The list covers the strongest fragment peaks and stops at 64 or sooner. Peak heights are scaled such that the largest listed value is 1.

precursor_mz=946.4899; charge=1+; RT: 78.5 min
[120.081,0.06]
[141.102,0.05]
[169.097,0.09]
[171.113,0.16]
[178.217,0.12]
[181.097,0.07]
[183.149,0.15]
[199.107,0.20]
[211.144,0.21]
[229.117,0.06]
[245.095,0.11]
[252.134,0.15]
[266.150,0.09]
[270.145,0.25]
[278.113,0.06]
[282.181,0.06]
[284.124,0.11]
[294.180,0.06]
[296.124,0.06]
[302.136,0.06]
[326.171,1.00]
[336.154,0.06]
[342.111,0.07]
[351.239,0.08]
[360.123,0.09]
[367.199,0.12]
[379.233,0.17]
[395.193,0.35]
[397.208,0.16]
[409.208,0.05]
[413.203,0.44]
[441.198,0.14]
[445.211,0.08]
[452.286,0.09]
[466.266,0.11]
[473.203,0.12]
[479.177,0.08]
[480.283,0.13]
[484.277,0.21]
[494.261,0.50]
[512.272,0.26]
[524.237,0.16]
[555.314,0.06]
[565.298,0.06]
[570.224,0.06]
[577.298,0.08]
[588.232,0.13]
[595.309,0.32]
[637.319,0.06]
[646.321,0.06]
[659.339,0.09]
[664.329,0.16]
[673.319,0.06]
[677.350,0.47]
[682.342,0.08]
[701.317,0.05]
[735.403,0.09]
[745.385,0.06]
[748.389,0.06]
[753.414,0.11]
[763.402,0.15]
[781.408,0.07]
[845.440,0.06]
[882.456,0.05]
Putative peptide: TPAPLDSVF (very strong, 99%)
Molecular formula: C44H67N9O14 | Explained intensity: 61% | Cleavages seen: 8 of 8 | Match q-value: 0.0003 | Protein: Vitamin K-dependent protein C (PROC, P04070) | Position in protein: 19-27 | Taxon: Homo sapiens | Neutral mass: 945.483 Da | Residues whose order the peaks leave open: none
Fragment assignments: imm(F) 120.081 | a2 171.113 | b2 199.107 | int(PAP) 266.150 | b3 270.145 | int(APL) 282.181 | int(DSV-H2O) 284.124 | int(DSV) 302.136 | int(PLD) 326.171 | b4 367.199 | int(PAPL) 379.233 | int(APLD) 397.208 | int(PLDS) 413.203 | a5 452.286 | b5 480.283 | int(PAPLD) 494.261 | int(PLDSV) 512.272 | b6-H2O 577.298 | b6 595.309 | y6-H2O 659.339 | b7-H2O 664.329 | y6 677.350 | b7 682.342 | y7 748.389 | a8 753.414 | b8-H2O 763.402 | b8 781.408 | y8 845.440

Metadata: Biological source: Homo sapiens. Sample conditions: extract: HLA-I bound peptides (immunoprecipitation). No protease was added before measurement. Instrument: Orbitrap Fusion Lumos, HCD.